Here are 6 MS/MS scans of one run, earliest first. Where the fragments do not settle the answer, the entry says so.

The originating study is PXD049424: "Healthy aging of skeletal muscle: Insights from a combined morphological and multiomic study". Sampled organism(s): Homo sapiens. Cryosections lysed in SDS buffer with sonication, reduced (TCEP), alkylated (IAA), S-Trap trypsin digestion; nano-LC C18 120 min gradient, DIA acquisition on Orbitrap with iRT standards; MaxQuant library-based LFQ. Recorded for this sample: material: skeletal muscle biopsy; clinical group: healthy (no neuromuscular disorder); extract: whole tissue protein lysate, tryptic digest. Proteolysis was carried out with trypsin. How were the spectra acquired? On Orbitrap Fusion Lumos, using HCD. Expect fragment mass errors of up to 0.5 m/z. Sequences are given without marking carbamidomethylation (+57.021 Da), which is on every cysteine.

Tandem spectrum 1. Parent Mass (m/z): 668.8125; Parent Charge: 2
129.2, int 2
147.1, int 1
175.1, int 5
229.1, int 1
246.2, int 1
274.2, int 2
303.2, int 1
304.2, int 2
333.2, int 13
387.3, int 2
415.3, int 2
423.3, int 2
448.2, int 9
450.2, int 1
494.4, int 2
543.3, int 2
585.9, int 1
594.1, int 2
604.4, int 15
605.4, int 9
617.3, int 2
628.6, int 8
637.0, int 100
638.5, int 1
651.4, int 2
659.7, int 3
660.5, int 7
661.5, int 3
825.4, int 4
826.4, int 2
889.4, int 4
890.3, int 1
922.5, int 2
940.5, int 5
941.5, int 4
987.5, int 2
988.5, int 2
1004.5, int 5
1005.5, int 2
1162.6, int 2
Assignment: REEM[Oxidation]VLDDSAR [0.99]
Calculated mass: 1335.6089 Da
Backbone bonds with an ion: 3 of 10
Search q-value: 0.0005
Order taken from the database: R1-D7, S9-A10
Annotated peaks: [(129.2, "a1"), (175.1, "y1"), (333.2, "y3"), (448.2, "y4"), (889.4, "b7"), (890.3, "b7 13C"), (1004.5, "b8"), (1005.5, "b8 13C")]

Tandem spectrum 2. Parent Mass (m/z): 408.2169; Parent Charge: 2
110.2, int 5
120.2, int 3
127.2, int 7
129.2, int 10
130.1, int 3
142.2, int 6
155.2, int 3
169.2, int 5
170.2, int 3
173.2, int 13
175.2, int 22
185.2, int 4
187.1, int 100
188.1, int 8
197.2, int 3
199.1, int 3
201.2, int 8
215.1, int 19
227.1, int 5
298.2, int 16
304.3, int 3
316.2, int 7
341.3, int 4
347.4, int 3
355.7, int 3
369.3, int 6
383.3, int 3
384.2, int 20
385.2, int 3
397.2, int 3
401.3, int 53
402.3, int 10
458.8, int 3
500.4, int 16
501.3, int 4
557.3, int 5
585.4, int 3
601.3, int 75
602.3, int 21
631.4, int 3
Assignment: DVTVPER [0.99]
Calculated mass: 814.4185 Da
Backbone bonds with an ion: 5 of 6
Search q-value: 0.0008
Order taken from the database: D1-V2
Annotated peaks: [(175.2, "y1"), (187.1, "a2"), (197.2, "b2-H2O"), (215.1, "b2"), (298.2, "b3-H2O"), (304.3, "y2"), (316.2, "b3"), (383.3, "y3-H2O"), (384.2, "y3-NH3"), (385.2, "y3-NH3 13C"), (397.2, "b4-H2O"), (401.3, "y3"), (402.3, "y3 13C"), (500.4, "y4"), (501.3, "y4 13C"), (601.3, "y5"), (602.3, "y5 13C")]

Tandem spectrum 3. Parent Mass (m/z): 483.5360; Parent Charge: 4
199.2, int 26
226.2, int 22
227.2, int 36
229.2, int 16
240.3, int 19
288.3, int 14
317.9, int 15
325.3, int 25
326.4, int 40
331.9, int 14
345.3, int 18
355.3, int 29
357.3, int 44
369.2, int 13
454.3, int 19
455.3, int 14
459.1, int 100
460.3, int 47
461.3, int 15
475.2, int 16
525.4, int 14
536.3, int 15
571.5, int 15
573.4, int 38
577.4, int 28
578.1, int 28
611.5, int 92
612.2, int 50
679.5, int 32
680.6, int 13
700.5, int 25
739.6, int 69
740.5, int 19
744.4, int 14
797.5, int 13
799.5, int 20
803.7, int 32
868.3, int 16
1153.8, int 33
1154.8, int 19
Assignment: VPEKPQVPEKVELTPLK [0.99]
Calculated mass: 1930.1139 Da
Backbone bonds with an ion: 10 of 16
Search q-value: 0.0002
Order taken from the database: P5-Q6, P8-K10, L13-T14, P15-K17
Annotated peaks: [(326.4, "b3"), (357.3, "y3"), (454.3, "b4"), (536.3, "y14+++"), (571.5, "y5"), (577.4, "y10++"), (611.5, "y16+++"), (679.5, "b6"), (680.6, "b6 13C"), (700.5, "y6"), (739.6, "y13++"), (799.5, "y7"), (803.7, "y14++"), (868.3, "y15++"), (1153.8, "y10"), (1154.8, "y10 13C")]

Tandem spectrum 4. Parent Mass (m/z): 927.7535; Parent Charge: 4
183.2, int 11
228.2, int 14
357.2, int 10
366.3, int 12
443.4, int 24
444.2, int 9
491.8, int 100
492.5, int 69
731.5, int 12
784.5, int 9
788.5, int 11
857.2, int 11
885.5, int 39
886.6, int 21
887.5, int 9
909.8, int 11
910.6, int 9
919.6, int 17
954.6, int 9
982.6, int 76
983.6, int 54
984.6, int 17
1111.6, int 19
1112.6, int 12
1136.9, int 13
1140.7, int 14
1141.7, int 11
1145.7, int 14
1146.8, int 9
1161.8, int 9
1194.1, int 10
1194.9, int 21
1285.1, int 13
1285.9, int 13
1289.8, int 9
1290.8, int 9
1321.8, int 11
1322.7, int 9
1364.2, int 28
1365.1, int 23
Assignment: VKAENEIGIGEPSLPSRPVVAKDPIEPPGPPTNFR [0.90]
Calculated mass: 3706.9683 Da
Backbone bonds with an ion: 11 of 34
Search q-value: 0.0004
Order taken from the database: V1-K2, A3-I7, G8-I9, G10-E11, P12-K22, P24-I25, P30-R35
Annotated peaks: [(228.2, "b2"), (366.3, "y6++"), (443.4, "y8++"), (491.8, "y9++"), (731.5, "y6"), (784.5, "b7"), (788.5, "y7"), (857.2, "y24+++"), (885.5, "y8"), (886.6, "y8 13C"), (909.8, "b26+++"), (954.6, "b9"), (982.6, "y9"), (983.6, "y9 13C"), (1111.6, "y10"), (1112.6, "y10 13C"), (1136.9, "b22++"), (1140.7, "b11"), (1141.7, "b11 13C"), (1194.1, "b23++"), (1285.1, "y24++"), (1321.8, "y12"), (1322.7, "y12 13C"), (1364.2, "b26++")]

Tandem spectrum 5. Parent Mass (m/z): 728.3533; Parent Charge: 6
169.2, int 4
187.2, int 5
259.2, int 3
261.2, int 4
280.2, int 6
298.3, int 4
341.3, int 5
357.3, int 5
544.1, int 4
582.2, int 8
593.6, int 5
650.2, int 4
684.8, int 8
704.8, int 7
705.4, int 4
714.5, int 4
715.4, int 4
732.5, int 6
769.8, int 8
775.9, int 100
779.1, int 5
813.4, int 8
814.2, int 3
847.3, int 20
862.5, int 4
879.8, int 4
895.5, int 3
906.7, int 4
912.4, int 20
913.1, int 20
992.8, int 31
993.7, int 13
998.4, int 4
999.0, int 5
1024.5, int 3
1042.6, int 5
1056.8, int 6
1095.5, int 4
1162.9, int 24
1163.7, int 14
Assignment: LNEIDFYEAFMEEPVTIPDKPNSEEEIVNFVEEHRR [0.90]
Calculated mass: 4364.0583 Da
Backbone bonds with an ion: 9 of 35
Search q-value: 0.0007
Order taken from the database: L1-E3, I4-F6, F10-E13, P14-I17, P18-K20, P21-E24, E25-R36
Annotated peaks: [(357.3, "b3"), (732.5, "b6"), (779.1, "y12++"), (895.5, "b7"), (912.4, "y23+++"), (992.8, "y16++"), (1024.5, "b8"), (1095.5, "b9"), (1162.9, "y19++")]

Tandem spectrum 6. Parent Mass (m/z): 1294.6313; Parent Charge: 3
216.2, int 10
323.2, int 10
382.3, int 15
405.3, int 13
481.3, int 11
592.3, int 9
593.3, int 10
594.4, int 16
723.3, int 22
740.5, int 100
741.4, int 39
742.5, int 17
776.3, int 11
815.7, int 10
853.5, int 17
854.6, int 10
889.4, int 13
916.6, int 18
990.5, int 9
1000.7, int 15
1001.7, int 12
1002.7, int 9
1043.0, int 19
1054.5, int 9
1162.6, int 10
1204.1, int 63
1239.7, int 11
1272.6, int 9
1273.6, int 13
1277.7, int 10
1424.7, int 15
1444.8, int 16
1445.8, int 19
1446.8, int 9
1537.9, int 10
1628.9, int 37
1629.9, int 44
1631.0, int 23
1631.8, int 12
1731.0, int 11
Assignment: MLDNFYNFASSFAVSQAQMTPSPSEMFIPANVVLK [0.60]
Annotated peaks: [(593.3, "a5"), (740.5, "y7"), (741.4, "y7 13C"), (853.5, "y8"), (854.6, "y8 13C"), (1000.7, "y9"), (1001.7, "y9 13C"), (1272.6, "b11-H2O"), (1273.6, "b11-NH3"), (1444.8, "y13"), (1628.9, "y15"), (1629.9, "y15 13C")]